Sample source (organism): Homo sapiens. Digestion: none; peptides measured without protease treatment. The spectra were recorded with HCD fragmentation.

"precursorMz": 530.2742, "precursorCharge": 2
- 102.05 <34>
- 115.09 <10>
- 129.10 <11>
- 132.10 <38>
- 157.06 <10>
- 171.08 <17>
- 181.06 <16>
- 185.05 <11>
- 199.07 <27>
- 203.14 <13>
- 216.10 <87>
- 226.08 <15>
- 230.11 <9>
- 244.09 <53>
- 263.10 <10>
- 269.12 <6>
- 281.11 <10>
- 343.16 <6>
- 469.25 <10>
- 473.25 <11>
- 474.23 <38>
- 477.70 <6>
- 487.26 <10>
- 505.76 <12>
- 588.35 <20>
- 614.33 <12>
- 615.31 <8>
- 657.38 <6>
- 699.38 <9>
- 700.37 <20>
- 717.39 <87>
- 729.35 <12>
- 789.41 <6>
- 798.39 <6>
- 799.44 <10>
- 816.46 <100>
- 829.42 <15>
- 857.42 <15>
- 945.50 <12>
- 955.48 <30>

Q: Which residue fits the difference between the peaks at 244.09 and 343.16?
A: A difference of 99.07 is observed; it matches valine (V), residue mass 99.07.

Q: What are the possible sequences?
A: NEVERTQAL
Assignment confidence: 99%

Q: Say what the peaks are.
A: [(102.05, "immonium E"), (132.10, "y1"), (203.14, "y2"), (216.10, "a2"), (226.08, "b2-H2O"), (230.11, "int. TQ"), (244.09, "b2"), (343.16, "b3"), (473.25, "y8++"), (588.35, "y5"), (699.38, "y6-H2O"), (700.37, "y6-NH3"), (717.39, "y6"), (729.35, "b6"), (799.44, "y7-NH3"), (816.46, "y7"), (945.50, "y8")]

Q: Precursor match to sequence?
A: Calc. m/z 530.2751, error -1.7 ppm.